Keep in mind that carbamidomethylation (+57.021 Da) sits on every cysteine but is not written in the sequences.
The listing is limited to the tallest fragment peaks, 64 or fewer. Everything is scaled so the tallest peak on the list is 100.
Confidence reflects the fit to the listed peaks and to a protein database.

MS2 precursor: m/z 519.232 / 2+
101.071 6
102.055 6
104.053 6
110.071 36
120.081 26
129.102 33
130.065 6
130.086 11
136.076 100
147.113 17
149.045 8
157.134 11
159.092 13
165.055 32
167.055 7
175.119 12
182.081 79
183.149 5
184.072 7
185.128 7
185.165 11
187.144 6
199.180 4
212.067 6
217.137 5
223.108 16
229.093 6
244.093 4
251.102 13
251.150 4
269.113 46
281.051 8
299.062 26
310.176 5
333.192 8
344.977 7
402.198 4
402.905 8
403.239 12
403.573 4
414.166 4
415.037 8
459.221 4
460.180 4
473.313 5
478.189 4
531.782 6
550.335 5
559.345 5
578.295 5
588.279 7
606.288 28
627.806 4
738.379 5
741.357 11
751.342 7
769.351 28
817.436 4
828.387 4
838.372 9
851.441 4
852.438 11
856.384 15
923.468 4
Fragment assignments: y1 at 182.081 | y2 at 269.113 | b4 at 402.198 | b5 at 459.221 | b6 at 606.288 | b7 at 769.351 | b8 at 856.384 | y2-H2O at 251.102 | y3-H2O at 414.166 | b6-H2O at 588.279 | b7-H2O at 751.342 | b8-H2O at 838.372 | a6 at 578.295 | a7 at 741.357 | a8 at 828.387 | int GEG at 244.093 | Imm-E at 102.055 | Imm-F at 120.081 | Imm-Y at 136.076
Top hit: KSGEGFYSY, probability 99%
PTMs: none
Chemical formula: C48H64N10O16
Monoisotopic mass: 1036.4502 Da
Intensity explained: 49%
Cleavages seen: 5 of 8
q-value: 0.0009
Stretches of unproven order: K1-E4

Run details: The sample was digested using trypsin. Fragmentation: HCD; instrument: Orbitrap Exploris 480.